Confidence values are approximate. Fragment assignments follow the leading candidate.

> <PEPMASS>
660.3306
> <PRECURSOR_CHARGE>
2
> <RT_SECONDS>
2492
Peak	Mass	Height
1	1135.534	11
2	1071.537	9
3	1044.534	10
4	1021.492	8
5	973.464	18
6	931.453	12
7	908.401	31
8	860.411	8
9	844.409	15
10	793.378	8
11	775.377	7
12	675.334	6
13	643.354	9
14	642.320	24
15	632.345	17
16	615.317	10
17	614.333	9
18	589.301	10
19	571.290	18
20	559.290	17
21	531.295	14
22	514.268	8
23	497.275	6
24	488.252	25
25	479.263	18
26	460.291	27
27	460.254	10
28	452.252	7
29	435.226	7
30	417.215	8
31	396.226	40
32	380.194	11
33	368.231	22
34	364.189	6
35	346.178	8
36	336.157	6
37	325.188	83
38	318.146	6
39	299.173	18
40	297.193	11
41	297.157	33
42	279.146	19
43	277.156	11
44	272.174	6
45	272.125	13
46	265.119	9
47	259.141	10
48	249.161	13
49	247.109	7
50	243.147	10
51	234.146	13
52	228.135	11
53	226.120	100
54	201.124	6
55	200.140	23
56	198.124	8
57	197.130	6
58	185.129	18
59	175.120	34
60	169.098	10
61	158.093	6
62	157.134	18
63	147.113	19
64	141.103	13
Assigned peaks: 147.11 is y1, 157.13 is a2, 185.13 is b2, 299.17 is b3, 793.38 is y6, 844.41 is y7-CH4SO, 908.40 is y7, 1021.49 is y8, 1071.54 is y9-CH4SO, 1135.53 is y9
Assignment: LANIDEEM(ox)LQK
Confidence in the match: fairly high
Error: +2.1 ppm
Bond coverage: 5 of 10
Observed mass: 1318.647 Da
Residues whose order the peaks leave open: L1-A2, E6-Q10

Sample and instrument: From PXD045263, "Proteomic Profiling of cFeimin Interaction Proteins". Taxonomy: Homo sapiens. Recorded for this sample: strain: HSkMC; material: skeletal muscle cells; genotype: overexpression of Flag-tagged cFeimin; treatment: adenoviral infection; bait Flag-cFeimin; time: 48 h differentiation; extract: anti-Flag (DYKDDDK) agarose pull-down; fraction: gel region 50-75 kDa. The proteins had been digested by trypsin. Instrument: Orbitrap Fusion (fragmentation by HCD).